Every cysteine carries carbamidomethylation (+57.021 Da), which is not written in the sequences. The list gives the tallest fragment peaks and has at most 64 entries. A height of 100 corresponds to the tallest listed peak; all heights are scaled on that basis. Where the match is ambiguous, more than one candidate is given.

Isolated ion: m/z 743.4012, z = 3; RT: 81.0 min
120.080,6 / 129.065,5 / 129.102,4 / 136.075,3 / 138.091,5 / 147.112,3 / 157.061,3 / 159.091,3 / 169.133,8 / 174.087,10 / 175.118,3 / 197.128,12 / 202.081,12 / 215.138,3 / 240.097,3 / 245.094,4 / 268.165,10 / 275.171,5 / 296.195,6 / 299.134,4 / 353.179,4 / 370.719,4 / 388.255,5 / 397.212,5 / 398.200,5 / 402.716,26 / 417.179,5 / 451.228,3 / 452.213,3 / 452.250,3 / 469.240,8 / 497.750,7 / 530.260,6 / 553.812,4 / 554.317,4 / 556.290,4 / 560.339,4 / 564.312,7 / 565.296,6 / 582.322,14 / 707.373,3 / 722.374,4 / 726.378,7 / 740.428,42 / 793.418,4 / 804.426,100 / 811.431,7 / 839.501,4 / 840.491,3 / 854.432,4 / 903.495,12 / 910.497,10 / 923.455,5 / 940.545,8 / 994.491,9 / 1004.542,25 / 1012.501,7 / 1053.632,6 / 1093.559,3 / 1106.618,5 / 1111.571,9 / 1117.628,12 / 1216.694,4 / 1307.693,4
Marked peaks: y1 at 147.112; y3 at 275.171; y3++ at 138.091; y4 at 388.255; y6 at 560.339; y7 at 707.373; y8 at 804.426; y8++ at 402.716; y9 at 903.495; y9++ at 452.250; y10 at 1004.542; y11 at 1117.628; y12 at 1216.694; b2 at 202.081; b3 at 299.134; b4 at 398.200; b5 at 469.240; b6 at 582.322; b8 at 726.378; b10 at 854.432; b12 at 1012.501; b13 at 1111.571; y1-H2O at 129.102; y8-CH4SO at 740.428; y8-CH4SO++ at 370.719; y9-CH4SO at 839.501; y10-CH4SO at 940.545; y11-CH4SO at 1053.632; b5-H2O at 451.228; b5-NH3 at 452.213; b6-H2O at 564.312; b6-NH3 at 565.296; b11-H2O at 923.455; b12-H2O at 994.491; b13-H2O at 1093.559; b15-H2O at 1307.693; a2 at 174.087; internal GA at 129.065; internal PV-CO at 169.133; internal PV at 197.128; internal LT at 215.138; internal PM[Oxidation] at 245.094; internal PVA at 268.165; internal PM[Oxidation]TA at 417.179; internal PM[Oxidation]TAL at 530.260
Best hit: NSPVALGSGASAVLTVPM[Oxidation]TALGAK
Confidence: almost certain
Runners-up: none in contention
Modified residues: oxidation on M18; Formula: C96H166N26O32S; Mass error: -2.9 ppm; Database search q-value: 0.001; Protein match: Ammonia-monooxygenase subunit A (amoA, F4N9Y5); Position in protein: 177-200; Species: Nitrososphaera viennensis; Observed mass: 2227.182 Da

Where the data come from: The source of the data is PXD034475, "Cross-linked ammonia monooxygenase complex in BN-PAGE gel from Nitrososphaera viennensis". Source species: Nitrososphaera viennensis EN76. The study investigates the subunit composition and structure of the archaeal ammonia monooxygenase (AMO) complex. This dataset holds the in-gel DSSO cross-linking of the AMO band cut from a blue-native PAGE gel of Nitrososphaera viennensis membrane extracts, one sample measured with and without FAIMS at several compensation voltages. The sample: strain: EN76; material: membrane protein complex (ammonia monooxygenase band); treatment: DSSO cross-linking; medium: freshwater medium with ammonium chloride and pyruvate, continuous culture; extract: DDM membrane extract, BN-PAGE band 7. Digested with trypsin. Instrument = Q Exactive HF; fragmentation = HCD.